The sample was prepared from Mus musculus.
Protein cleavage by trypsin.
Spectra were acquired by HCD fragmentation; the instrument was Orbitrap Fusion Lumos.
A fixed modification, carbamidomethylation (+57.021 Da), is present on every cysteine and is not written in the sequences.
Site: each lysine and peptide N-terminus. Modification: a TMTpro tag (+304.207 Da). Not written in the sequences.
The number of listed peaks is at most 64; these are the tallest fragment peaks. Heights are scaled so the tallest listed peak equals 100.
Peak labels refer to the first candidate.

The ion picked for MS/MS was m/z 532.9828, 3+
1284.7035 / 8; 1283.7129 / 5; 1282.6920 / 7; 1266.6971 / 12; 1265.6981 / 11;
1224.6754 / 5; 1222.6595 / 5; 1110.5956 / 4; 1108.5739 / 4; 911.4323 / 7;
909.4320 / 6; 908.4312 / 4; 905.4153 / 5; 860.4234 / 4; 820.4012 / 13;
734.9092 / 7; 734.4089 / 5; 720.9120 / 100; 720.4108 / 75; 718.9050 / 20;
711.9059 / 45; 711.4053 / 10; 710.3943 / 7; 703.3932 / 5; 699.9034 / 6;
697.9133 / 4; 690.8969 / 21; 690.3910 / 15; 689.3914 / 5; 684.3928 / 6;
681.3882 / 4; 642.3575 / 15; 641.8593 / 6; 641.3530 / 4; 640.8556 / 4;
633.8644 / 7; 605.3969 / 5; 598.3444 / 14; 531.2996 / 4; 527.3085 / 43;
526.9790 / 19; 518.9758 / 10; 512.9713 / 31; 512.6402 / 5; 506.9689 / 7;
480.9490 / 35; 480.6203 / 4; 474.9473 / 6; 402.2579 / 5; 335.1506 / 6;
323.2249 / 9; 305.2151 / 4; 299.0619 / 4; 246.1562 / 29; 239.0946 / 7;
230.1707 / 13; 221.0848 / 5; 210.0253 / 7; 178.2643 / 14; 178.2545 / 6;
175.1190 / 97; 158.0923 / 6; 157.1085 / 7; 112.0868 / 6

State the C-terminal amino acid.
Arginine, written R.

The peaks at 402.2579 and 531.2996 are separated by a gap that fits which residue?
The distance between the peaks is 129.0417, which fits the residue mass of glutamate (E), 129.0426.

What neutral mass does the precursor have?
The neutral mass is 1595.927 Da, from (m/z − 1.00728) × 3.

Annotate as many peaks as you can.
175.1190 y1, 402.2579 y3, 531.2996 y4, 860.4234 y7, 598.3444 b5^2, 633.8644 b6^2, 711.9059 b7^2, 157.1085 y1-H2O, 158.0923 y1-NH3, 703.3932 b7-NH3^2, 526.9790 p-H2O^3, 527.3085 p-NH3^3, 112.0868 imm(R-NH3), 305.2151 intact tag

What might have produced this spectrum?
1) KAEEEARR [0.99]

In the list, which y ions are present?
y1, y3, y4 and y7.

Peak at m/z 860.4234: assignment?
Assignment for m/z 860.4234: y7, i.e. the last 7 residues (AEEEARR), charge 1+.